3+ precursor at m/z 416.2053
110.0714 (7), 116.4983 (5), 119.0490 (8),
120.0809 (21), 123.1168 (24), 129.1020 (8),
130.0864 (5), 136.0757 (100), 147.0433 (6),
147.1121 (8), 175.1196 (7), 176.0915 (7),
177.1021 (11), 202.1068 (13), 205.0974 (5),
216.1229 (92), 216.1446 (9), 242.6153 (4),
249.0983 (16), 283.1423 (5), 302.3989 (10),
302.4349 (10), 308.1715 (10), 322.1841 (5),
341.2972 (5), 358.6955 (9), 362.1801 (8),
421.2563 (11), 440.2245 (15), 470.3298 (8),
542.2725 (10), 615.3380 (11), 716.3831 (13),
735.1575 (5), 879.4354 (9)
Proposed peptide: YGFYTH[+57.0215]VFR (90%)
Theoretical neutral mass: 1245.5931 Da
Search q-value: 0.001
Neutral mass: 1245.594 Da
Peak assignments:
  175.1196 y1
  322.1841 y2
  421.2563 y3
  615.3380 y4
  308.1715 y4^2
  716.3831 y5
  358.6955 y5^2
  879.4354 y6
  440.2245 y6^2
  542.2725 y8^2
  177.1021 int(GF-28)
  205.0974 int(GF)
  110.0714 immonium H
  120.0809 immonium F
  136.0757 immonium Y

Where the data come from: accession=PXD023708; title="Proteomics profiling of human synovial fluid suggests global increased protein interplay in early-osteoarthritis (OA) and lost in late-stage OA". Taxon: Homo sapiens. Recorded for this sample: material: synovial fluid; clinical group: knee osteoarthritis. Enzyme used for proteolysis: trypsin. For these measurements the instrument was Q Exactive HF-X and fragmentation was done by HCD.